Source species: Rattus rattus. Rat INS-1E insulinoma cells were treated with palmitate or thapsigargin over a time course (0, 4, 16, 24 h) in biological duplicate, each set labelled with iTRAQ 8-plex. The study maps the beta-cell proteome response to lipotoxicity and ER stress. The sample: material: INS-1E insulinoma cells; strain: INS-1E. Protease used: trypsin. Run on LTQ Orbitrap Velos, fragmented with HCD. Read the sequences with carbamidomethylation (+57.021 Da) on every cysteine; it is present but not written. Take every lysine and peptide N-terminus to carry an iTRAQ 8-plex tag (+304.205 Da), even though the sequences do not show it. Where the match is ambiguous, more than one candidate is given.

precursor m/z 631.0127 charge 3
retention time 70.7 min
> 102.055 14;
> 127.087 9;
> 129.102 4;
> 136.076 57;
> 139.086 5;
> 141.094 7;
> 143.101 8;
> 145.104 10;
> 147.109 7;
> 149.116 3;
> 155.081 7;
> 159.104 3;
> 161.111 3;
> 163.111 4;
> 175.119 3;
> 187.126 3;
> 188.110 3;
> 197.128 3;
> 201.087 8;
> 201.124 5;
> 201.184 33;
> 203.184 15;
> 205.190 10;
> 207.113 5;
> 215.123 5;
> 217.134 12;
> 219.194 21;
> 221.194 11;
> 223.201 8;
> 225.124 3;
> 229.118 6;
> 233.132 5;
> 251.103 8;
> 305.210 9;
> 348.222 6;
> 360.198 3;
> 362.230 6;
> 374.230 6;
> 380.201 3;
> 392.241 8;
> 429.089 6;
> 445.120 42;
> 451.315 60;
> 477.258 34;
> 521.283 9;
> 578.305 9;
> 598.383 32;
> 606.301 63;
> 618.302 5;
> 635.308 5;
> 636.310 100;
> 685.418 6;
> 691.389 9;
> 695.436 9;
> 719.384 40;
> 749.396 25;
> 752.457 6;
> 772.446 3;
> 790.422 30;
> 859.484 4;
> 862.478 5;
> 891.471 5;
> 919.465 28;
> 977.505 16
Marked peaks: y1 at 451.315 | y2 at 598.383 | y3 at 685.418 | y4 at 772.446 | y5 at 859.484 | b1 at 362.230 | b2 at 477.258 | b3 at 606.301 | b4 at 719.384 | b5 at 790.422 | b6 at 919.465 | a3 at 578.305 | a4 at 691.389 | a6 at 891.471 | E immonium at 102.055 | whole tag at 305.210
Possible peptides: {"GDELAELSSSFK": 0.99}
Theoretical neutral mass: 1890.0196 Da
Precursor error: -1.7 ppm
Bonds covered: 11 of 11
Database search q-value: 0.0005
Observed mass: 1890.016 Da
Residues whose order the peaks leave open: none